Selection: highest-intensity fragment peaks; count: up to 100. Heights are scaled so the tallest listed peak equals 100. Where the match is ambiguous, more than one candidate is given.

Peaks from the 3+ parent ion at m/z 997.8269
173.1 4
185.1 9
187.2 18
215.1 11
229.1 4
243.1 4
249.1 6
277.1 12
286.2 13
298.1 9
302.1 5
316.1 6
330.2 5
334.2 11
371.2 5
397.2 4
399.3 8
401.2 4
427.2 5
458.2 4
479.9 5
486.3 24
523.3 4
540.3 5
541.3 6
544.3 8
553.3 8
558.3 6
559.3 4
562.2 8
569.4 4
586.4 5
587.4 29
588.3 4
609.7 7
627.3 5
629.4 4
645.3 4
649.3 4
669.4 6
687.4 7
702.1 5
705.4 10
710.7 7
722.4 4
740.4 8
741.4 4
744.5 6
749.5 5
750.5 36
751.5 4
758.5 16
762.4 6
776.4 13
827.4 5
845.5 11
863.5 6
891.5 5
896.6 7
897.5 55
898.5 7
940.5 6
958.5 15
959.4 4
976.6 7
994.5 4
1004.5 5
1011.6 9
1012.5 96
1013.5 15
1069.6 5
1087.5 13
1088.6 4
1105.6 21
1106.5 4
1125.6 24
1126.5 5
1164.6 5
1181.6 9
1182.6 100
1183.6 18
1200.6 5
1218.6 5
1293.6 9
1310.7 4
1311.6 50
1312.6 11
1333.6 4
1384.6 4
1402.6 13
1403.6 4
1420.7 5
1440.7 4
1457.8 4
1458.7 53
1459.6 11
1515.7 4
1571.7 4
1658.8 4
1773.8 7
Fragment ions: y1 (185.1), y2 (286.2), y3 (399.3), y4 (486.3), y5 (587.4), y6 (750.5), y7 (897.5), y8 (1012.5), y9 (1125.6), y10 (1182.6), y11 (1311.6), y12 (1458.7), y13 (1571.7), y14 (1658.8), y15 (1773.8), b2 (215.1), b3 (302.1), b7 (705.4), b8 (776.4), b9 (863.5), b10 (976.6), b11 (1105.6), b11^2+ (553.3), b12 (1218.6), b13 (1333.6), b14 (1420.7), y5-H2O (569.4), y8-H2O (994.5), y10-H2O (1164.6), y12-H2O (1440.7), b4-H2O (371.2), b5-H2O (458.2), b7-H2O (687.4), b9-H2O (845.5), b10-H2O (958.5), b11-H2O (1087.5), b12-H2O (1200.6), b14-H2O (1402.6), a2 (187.2), b15-H2O^2+ or b8-H2O (758.5), y5 M+1 (588.3), y6 M+1 (751.5), y7 M+1 (898.5), y8 M+1 (1013.5), b11 M+1 (1106.5), y9 M+1 (1126.5), y10 M+1 (1183.6), y11 M+1 (1312.6), b14-H2O M+1 (1403.6), y12 M+1 (1459.6)
ID: TLSSSTQASLEIDSLFEGIDFYTSITR[+10.0083], probability 99%
PTMs: a heavy SILAC label on R27
Monoisotopic mass: 2990.4636 Da
Precursor mass error: -1.6 ppm
Share of listed intensity explained: 74%
Backbone bonds with an ion: 22 of 26
Protein match: Heat shock 70 kDa protein 1A (HSPA1A, P0DMV8)
Species: Homo sapiens
Measured neutral mass: 2990.459 Da
Order not shown by the fragments: T1-L2, S4-Q7

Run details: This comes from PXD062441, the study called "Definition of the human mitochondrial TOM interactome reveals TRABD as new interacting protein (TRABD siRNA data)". This sample is of Homo sapiens origin. The sample: strain: HEK293 Flp-In T-REx; material: whole cell lysate; medium: SILAC DMEM high glucose with 10% dialyzed FBS; time: 72 h after siRNA transfection; silac mix: TRABD siRNA versus non-targeting siRNA. Digestion enzyme: trypsin. Acquired on Orbitrap Ascend with HCD. Fragment tolerance: 0.5 m/z.